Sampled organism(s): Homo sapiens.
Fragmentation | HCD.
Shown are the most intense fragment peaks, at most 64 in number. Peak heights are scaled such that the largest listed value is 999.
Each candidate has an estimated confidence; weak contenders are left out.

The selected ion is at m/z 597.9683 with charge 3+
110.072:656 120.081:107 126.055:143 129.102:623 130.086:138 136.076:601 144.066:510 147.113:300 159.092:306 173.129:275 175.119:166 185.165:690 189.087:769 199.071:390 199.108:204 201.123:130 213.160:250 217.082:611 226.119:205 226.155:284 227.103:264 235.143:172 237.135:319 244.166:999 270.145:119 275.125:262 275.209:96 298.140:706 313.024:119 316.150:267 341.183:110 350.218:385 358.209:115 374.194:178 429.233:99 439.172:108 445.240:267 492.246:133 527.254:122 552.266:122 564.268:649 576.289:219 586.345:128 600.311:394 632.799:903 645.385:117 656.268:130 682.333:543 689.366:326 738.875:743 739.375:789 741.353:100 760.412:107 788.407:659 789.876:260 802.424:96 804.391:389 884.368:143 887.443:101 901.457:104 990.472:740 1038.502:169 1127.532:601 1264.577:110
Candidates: {"DTVIVHHWDIMSNPK": 0.99}
Molecular formula: C80H122N22O23S
Theoretical neutral mass: 1790.8774 Da
Matched intensity: 76%
Marked peaks: 110.07 imm. H, 129.10 y1-H2O, 130.09 y1-NH3, 147.11 y1, 159.09 imm. W, 173.13 internal-TV-CO, 185.17 internal-VI-CO, 189.09 a2, 199.07 b2-H2O, 201.12 internal-TV, 213.16 internal-VI, 217.08 b2, 226.16 y2-H2O, 237.14 internal-VH, 244.17 y2, 275.13 internal-HH, 298.14 b3-H2O, 316.15 b3, 341.18 y3-NH3, 350.22 internal-IVH, 358.21 y3, 374.19 internal-VHH, 429.23 b4, 439.17 internal-HWD, 445.24 y4, 552.27 b9(2+), 564.27 y9(2+), 632.80 y10(2+), 682.33 y11(2+), 689.37 y6, 738.88 y12(2+), 739.38 y12(2+) isotope, 788.41 y13(2+), 802.42 b7, 804.39 y7, 990.47 y8, 1127.53 y9